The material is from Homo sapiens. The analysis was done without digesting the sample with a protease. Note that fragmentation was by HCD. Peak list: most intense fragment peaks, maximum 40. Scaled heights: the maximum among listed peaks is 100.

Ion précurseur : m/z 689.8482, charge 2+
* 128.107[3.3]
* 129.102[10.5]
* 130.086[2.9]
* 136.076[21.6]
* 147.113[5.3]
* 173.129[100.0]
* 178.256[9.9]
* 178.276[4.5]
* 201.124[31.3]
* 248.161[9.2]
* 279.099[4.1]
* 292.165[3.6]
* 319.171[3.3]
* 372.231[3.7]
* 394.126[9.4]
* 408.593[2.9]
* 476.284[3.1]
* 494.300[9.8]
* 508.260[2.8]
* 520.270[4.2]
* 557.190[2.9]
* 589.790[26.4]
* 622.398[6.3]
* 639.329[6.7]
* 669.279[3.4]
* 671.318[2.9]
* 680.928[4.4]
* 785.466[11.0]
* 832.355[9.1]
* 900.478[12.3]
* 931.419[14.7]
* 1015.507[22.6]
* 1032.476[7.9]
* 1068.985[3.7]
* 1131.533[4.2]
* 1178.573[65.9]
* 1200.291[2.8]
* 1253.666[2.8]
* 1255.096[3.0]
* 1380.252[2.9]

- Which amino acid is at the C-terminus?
  K = lysine.

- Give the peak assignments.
  y1-18 (129.102) | y1-17 (130.086) | imm Y (136.076) | y1 (147.113) | a2 (173.129) | b2 (201.124) | y2 (248.161) | int. YD (279.099) | int. YK (292.165) | int. YDD (394.126) | y4-18 (476.284) | y4 (494.300) | y8^2 (508.260) | int. YDDY (557.190) | y9^2 (589.790) | y5 (622.398) | y10^2 (639.329) | y6 (785.466) | y7 (900.478) | y8 (1015.507) | b8 (1032.476) | b9 (1131.533) | y9 (1178.573)

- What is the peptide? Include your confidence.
  TVYDDYKFVTK 0.99

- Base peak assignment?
  m/z 173.129 is identified as a2, representing the first 2 residues (TV), charge 1+, minus CO.

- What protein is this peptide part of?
  Nucleolar protein 10 (NOL10, Q9BSC4), residues 368 to 378.

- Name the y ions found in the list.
  y1, y2, y4, y5, y6, y7, y8, y9 and y10.

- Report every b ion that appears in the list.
  b2, b8 and b9.